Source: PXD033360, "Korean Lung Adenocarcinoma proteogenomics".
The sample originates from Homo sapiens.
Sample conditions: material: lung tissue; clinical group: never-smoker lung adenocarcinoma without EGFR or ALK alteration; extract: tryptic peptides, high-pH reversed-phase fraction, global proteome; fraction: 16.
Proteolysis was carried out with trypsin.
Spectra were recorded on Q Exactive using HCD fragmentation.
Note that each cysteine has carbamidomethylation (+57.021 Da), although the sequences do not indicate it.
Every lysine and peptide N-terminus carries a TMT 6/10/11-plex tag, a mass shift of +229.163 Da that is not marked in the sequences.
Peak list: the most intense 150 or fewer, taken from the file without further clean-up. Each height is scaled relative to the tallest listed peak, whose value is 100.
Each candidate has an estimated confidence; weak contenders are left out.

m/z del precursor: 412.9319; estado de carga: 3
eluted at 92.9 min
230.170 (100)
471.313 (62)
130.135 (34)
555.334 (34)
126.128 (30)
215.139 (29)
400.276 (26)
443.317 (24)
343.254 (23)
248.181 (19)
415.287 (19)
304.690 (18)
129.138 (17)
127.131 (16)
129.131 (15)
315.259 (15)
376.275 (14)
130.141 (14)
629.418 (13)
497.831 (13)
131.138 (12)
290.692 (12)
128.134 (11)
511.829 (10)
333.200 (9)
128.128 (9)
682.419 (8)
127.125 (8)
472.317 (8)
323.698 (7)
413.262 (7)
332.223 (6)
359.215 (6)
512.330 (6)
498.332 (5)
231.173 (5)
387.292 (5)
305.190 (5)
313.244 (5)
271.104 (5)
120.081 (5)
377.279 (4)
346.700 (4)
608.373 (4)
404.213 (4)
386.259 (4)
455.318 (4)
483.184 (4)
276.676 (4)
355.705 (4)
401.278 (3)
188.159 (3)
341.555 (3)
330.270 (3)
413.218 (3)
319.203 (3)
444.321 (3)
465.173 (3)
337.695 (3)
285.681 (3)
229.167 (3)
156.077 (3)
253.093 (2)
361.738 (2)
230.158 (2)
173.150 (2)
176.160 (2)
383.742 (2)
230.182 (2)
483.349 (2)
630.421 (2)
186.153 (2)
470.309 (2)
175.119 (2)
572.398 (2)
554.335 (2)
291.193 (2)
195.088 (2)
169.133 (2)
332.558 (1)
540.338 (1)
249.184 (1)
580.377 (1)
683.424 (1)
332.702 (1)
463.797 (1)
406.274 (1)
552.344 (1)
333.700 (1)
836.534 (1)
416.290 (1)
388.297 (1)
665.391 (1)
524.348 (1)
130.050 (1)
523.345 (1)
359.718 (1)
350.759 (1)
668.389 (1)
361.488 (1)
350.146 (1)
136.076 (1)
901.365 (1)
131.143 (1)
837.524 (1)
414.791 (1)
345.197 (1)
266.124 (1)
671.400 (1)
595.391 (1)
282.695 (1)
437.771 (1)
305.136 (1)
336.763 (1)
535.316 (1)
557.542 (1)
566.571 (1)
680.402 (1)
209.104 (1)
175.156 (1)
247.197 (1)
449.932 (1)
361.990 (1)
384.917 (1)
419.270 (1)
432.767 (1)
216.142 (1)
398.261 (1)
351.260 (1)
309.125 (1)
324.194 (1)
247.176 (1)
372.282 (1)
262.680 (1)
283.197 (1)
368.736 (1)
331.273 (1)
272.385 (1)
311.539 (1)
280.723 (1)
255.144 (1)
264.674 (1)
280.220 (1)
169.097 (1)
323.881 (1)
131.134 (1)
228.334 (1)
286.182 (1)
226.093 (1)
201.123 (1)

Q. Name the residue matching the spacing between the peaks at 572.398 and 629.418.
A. The gap equals 57.020 and corresponds to glycine (G), which has a residue mass of 57.021.

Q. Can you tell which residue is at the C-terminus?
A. Valine [V].

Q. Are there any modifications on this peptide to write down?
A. None.

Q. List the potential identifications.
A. IGAHGKPV, near certain, 99%

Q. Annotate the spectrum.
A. 215.139 -> y2, 572.398 -> y3, 629.418 -> y4, 383.742 -> y5(2+), 343.254 -> b1, 400.276 -> b2, 471.313 -> b3, 608.373 -> b4, 304.690 -> b4(2+), 665.391 -> b5, 333.200 -> b5(2+), 511.829 -> b6(2+), 324.194 -> b5-H2O(2+), 315.259 -> a1, 372.282 -> a2, 443.317 -> a3, 580.377 -> a4, 195.088 -> internal-HG, 209.104 -> internal-AH, 266.124 -> internal-GAH, 387.292 -> internal-GK-CO, 415.287 -> internal-GK, 455.318 -> internal-KP, 552.344 -> internal-HGK, 230.170 -> whole tag, 126.128 -> tag reporter, 127.125 -> tag reporter, 127.131 -> tag reporter, 128.128 -> tag reporter, 128.134 -> tag reporter, 129.131 -> tag reporter, 129.138 -> tag reporter, 130.135 -> tag reporter, 130.141 -> tag reporter, 131.134 -> tag reporter, 131.138 -> tag reporter, 131.143 -> tag reporter, 216.142 -> y2 13C, 231.173 -> whole tag 13C, 305.190 -> b4(2+) 13C, 333.700 -> b5(2+) 13C, 388.297 -> internal-GK-CO 13C, 401.278 -> b2 13C, 416.290 -> internal-GK 13C, 444.321 -> a3 13C, 472.317 -> b3 13C, 512.330 -> b6(2+) 13C, 630.421 -> y4 13C